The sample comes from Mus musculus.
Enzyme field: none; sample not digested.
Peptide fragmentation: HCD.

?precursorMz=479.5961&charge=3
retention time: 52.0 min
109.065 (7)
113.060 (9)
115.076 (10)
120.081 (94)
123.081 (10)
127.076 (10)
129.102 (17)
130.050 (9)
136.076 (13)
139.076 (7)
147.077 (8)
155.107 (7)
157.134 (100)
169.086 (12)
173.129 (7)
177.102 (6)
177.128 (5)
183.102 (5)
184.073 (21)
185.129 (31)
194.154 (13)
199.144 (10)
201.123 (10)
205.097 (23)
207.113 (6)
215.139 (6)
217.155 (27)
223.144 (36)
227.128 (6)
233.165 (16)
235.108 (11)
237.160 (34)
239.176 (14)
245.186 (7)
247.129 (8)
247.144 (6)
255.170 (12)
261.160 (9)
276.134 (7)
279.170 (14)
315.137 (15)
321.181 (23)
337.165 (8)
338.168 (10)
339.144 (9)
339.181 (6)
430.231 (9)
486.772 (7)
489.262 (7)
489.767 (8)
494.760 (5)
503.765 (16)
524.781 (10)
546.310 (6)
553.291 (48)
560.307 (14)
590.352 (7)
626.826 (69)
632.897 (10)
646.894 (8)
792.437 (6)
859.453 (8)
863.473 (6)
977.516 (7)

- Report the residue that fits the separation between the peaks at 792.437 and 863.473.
  Gap 71.036: alanine (A), residue mass 71.037.

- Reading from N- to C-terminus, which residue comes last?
  Aspartate, symbol D.

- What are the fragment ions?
  y(2) +LD	247.129
y(6)	792.437
y(7) +A	863.473
y(8) +N	977.516
y(8)++	489.262
y(9)++ +A	524.781
y(10)++ +G	553.291
y(11)++ +F	626.826
b(2) +AL	185.129
a(2)	157.134
FGA internal	276.134
imm F	120.081
y(8)++ M+1	489.767

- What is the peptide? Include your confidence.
  ALFGANANRKFLD
Confidence in the match: 99%

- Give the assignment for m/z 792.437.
  The signal at m/z 792.437 is annotated y(6): the last 6 residues (NRKFLD), charge 1+.